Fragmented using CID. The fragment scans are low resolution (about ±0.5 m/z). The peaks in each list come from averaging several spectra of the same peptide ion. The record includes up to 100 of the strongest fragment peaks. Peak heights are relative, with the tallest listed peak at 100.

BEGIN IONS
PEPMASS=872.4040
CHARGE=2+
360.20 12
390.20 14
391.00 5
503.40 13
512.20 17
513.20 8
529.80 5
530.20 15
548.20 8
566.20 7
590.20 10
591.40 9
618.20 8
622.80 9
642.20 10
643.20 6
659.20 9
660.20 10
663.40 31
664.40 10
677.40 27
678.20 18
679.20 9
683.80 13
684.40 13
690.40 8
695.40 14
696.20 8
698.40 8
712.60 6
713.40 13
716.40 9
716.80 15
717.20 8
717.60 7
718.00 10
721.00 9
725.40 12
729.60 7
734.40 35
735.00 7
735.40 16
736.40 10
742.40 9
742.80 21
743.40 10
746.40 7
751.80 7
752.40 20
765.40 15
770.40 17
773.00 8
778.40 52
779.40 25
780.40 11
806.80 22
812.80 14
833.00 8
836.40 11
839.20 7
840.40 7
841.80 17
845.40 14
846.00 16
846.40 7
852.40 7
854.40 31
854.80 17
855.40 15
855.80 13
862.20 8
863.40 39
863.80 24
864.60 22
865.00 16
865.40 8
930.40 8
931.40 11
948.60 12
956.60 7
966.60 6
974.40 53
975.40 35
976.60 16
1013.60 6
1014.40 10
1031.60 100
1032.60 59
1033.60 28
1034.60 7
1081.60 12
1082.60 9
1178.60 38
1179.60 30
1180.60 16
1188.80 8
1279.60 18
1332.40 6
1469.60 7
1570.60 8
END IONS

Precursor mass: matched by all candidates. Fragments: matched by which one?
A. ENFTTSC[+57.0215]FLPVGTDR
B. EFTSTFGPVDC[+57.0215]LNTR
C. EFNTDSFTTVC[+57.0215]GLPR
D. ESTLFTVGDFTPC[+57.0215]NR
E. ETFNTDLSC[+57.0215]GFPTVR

EFTSTFGPVDC[+57.0215]LNTR, labeled B. For the b and y ions, the match counts are 3 for A, 16 for B, 4 for C, 4 for D and 2 for E.

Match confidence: confident
What each peak is: 390.20 = y3; 503.40 = y4; 663.40 = y5; 778.40 = y6; 974.40 = y8; 1031.60 = y9; 1178.60 = y10; 1279.60 = y11; 734.40 = y13^2; 566.20 = b5; 713.40 = b6; 770.40 = b7; 966.60 = b9; 1081.60 = b10; 956.60 = y8-H2O; 1013.60 = y9-H2O; 360.20 = b3-H2O; 548.20 = b5-H2O; 695.40 = b6-H2O; 752.40 = b7-H2O; 742.40 = a7; 863.40 = p-H2O^2; 664.40 = y5 13C; 779.40 = y6 13C; 975.40 = y8 13C; 1032.60 = y9 13C; 1082.60 = b10 13C; 1179.60 = y10 13C